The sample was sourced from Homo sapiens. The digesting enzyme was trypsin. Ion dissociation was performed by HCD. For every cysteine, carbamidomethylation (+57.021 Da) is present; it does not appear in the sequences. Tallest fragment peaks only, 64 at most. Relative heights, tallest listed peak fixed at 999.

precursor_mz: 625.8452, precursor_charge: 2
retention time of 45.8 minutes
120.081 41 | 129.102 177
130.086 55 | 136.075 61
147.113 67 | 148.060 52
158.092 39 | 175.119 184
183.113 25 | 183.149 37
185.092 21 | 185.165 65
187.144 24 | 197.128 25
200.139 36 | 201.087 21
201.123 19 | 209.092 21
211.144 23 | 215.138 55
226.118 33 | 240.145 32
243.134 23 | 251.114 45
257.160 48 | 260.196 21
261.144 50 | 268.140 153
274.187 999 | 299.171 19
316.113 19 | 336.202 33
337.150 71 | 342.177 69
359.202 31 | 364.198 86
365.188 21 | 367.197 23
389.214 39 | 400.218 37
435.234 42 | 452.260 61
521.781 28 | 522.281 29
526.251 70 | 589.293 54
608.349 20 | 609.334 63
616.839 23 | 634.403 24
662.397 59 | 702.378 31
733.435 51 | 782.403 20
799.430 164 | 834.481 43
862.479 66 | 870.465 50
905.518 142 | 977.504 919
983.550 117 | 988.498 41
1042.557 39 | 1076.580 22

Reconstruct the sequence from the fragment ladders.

The precursor at m/z 625.8452 with charge 2+ has a neutral mass of 1249.676 Da.

y ladder, starting at 19.018 for water plus a proton, read from the C-terminus:
y1 175.119: +156.101 = R
y2 274.187: +99.068 = V
y3 389.214: +115.027 = D
y5 589.293: +200.079 = a gap that fits A + E (order open)
y6 702.378: +113.085 = L/I
y7 799.430: +97.052 = P
y8 870.465: +71.035 = A
y9 983.550: +113.085 = L/I
Intact peptide (MH+) less the final y ion: 267.13 = a gap (residues unknown)

With a proton (1.007) as the starting point, the b ladder from the N-terminus reads:
b ion 268.140: +267.133 = a gap (residues unknown)
b ion 452.260: +184.120 = a gap that fits A + L/I (order open)
b ion 662.397: +210.137 = a gap that fits L/I + P (order open)
b ion 733.435: +71.038 = A
b ion 862.479: +129.044 = E
b ion 977.504: +115.025 = D
b ion 1076.580: +99.076 = V
MH+ minus water minus the last b ion: 156.09 = R

Reading, N- to C-terminus: [267.133 Da]LAPLAEDVR (unresolved stretches are given as masses). L is written for L/I.

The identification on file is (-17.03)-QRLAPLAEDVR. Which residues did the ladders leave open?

(-17.03)-QR accounts for the 267.133 gap (calc. 267.133).
The whole peptide comes to 1249.678 Da, against 1249.676 measured.

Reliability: secure
Matched peaks:
| m/z | ion |
|---|---|
| 158.092 | y1-NH3 |
| 175.119 | y1 |
| 183.149 | internal PL-CO |
| 201.087 | internal AE |
| 211.144 | internal PL |
| 240.145 | a2 |
| 251.114 | b2-NH3 |
| 257.160 | y2-NH3 |
| 268.140 | b2 |
| 274.187 | y2 |
| 316.113 | internal AED |
| 364.198 | b3-NH3 |
| 389.214 | y3 |
| 400.218 | y7++ |
| 435.234 | b4-NH3 |
| 452.260 | b4 |
| 526.251 | internal PLAED |
| 589.293 | y5 |
| 616.839 | prec-H2O++ |
| 634.403 | a6 |
| 662.397 | b6 |
| 702.378 | y6 |
| 733.435 | b7 |
| 782.403 | y7-NH3 |
| 799.430 | y7 |
| 834.481 | a8 |
| 862.479 | b8 |
| 870.465 | y8 |
| 977.504 | b9 |
| 983.550 | y9 |
| 1076.580 | b10 |